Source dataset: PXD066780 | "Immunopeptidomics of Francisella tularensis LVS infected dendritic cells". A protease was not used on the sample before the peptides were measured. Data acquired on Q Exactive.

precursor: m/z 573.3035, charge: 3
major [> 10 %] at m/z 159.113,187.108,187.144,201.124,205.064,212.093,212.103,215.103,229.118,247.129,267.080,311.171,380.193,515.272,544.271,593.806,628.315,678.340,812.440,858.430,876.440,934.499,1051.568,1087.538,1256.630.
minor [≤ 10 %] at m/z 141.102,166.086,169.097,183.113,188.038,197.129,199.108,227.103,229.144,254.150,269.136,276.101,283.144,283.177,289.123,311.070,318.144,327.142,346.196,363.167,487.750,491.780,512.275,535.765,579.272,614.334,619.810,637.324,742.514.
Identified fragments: [(247.129, "y2"), (346.196, "y3"), (205.064, "b2"), (276.101, "b3"), (579.272, "b5"), (678.340, "b6"), (876.440, "b8"), (1087.538, "b10"), (544.271, "b10++"), (593.806, "b11++"), (637.324, "b12++"), (229.118, "y2-H2O"), (212.103, "b3-CH4SO"), (515.272, "b5-CH4SO"), (812.440, "b8-CH4SO"), (858.430, "b8-H2O"), (628.315, "b12-H2O++"), (159.113, "internal-VS-CO"), (169.097, "internal-VS-H2O"), (187.108, "internal-VS"), (197.129, "internal-VP"), (199.108, "internal-PT"), (215.103, "internal-VD"), (311.171, "internal-PNV")]
Peptide: GM[Oxidation]AFRVPTPNVSVVDL
Confidence: 99%
Formula: C76H124N20O23S
Theoretical neutral mass: 1716.8869 Da